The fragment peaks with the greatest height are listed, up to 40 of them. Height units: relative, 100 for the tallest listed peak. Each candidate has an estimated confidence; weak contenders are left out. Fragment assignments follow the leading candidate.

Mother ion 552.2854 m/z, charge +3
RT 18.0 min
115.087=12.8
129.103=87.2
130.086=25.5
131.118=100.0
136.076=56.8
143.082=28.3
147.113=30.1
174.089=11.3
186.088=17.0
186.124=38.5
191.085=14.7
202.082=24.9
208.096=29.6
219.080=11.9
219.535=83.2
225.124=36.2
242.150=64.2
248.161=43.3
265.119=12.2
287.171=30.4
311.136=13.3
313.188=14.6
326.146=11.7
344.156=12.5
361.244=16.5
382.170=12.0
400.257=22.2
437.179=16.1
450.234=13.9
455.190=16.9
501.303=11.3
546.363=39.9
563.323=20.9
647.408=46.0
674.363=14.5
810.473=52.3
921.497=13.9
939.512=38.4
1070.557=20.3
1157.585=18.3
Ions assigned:
147.113  y_1
248.161  y_2
361.244  y_3
546.363  y_5
647.408  y_6
810.473  y_7
939.512  y_8
1070.557  y_9
1157.585  y_10
242.150  b_2
313.188  b_3
129.103  y_1-H2O
130.086  y_1-NH3
921.497  y_8-H2O
225.124  b_2-NH3
115.087  internal AA-CO
143.082  internal AA
174.089  internal NS-CO
186.088  internal AN
186.124  internal GK
191.085  internal SM-CO
202.082  internal NS
219.080  internal SM
265.119  internal YT
287.171  internal TGK
344.156  internal AANS
400.257  internal TGKI
450.234  internal YTGK
136.076  imm. Y
Peptide candidates:
  LQAANSMEYTGKITK (confidence 99%)
Mods: none
Calculated monoisotopic mass: 1653.8396 Da
Matched intensity: 72%
Cleavages seen: 11 of 14
Protein: Cell division control protein 53 (CDC53, Q12018)
Protein positions: 507-521
Protein's organism: Saccharomyces cerevisiae
Measured neutral mass: 1653.834 Da
Order not shown by the fragments: L1-Q2, A4-N5, G11-K12

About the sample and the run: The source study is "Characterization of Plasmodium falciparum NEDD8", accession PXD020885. Sample organism: Saccharomyces cerevisiae. Experimental condition: strain: BY4741; material: anti-HA immunoprecipitate of cell lysate; genotype: rub1 deletion expressing HA-tagged yeast Rub1; treatment: anti-HA immunoprecipitation; medium: YPD; extract: in-gel tryptic digest. Digestion was done with trypsin. Fragmentation by HCD; spectra measured on Q Exactive HF.